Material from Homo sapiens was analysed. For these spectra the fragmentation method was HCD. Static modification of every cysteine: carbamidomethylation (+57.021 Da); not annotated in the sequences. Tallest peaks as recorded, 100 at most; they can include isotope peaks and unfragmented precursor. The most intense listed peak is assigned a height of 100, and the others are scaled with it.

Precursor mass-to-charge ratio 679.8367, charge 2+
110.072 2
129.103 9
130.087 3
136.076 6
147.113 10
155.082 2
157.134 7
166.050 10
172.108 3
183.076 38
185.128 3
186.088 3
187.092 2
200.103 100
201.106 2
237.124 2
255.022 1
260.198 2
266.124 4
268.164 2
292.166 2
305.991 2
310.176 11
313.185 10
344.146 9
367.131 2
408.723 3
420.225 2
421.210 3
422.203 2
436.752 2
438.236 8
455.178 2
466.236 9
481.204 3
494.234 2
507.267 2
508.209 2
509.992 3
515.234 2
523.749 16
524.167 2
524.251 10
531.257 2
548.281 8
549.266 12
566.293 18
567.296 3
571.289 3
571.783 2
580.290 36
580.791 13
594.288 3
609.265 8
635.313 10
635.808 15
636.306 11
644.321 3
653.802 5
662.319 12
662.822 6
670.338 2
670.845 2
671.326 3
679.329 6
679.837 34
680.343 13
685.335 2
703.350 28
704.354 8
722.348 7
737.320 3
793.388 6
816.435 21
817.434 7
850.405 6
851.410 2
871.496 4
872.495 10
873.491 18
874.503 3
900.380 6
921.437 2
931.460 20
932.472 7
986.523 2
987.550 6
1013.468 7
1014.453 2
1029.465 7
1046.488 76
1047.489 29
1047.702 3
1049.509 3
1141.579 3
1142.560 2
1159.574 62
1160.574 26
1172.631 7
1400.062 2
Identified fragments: 147.113 (y1 +K), 310.176 (y2 +Y), 438.236 (y3 +Q), 566.293 (y4 +Q), 703.350 (y5 +H), 816.435 (y6 +I), 408.723 (y6++), 931.460 (y7 +D), 466.236 (y7++), 1046.488 (y8 +N[+0.9840]), 523.749 (y8++), 1159.574 (y9 +L), 580.290 (y9++), 644.321 (y10++ +Q), 200.103 (b2 +AQ), 313.185 (b3 +L), 793.388 (b7), 921.437 (b8 +Q), 1049.509 (b9 +Q), 129.103 (y1-H2O), 130.087 (y1-NH3), 292.166 (y2-H2O), 420.225 (y3-H2O), 421.210 (y3-NH3), 548.281 (y4-H2O), 549.266 (y4-NH3), 1029.465 (y8-NH3), 515.234 (y8-NH3++), 1141.579 (y9-H2O), 1142.560 (y9-NH3), 571.289 (y9-H2O++), 571.783 (y9-NH3++), 635.313 (y10-H2O++), 635.808 (y10-NH3++), 183.076 (b2-NH3), 172.108 (a2), 671.326 (p-NH3++), 679.837 (p++), 266.124 (internal-HQ), 344.146 (internal-LN[+0.9840]D), 481.204 (internal-N[+0.9840]DIH), 494.234 (internal-DIHQ), 507.267 (internal-IHQQ), 110.072 (H immonium), 136.076 (Y immonium), 201.106 (b2 13C), 524.251 (y8++ 13C), 567.296 (y4 13C), 580.791 (y9++ 13C), 636.306 (y10-NH3++ 13C), 680.343 (p++ 13C), 704.354 (y5 13C), 817.434 (y6 13C), 932.472 (y7 13C), 1047.489 (y8 13C), 1160.574 (y9 13C)
Call: AQLN[+0.9840]DIHQQYK 99%
Mods: deamidation on N4 | Formula: C59H91N17O20 | Intensity explained: 80% | Cleavages seen: 10 of 10 | Source protein: Coiled-coil domain-containing protein 134 (CCDC134, Q9H6E4) | Residues: 54-64 | Neutral mass: 1357.659 Da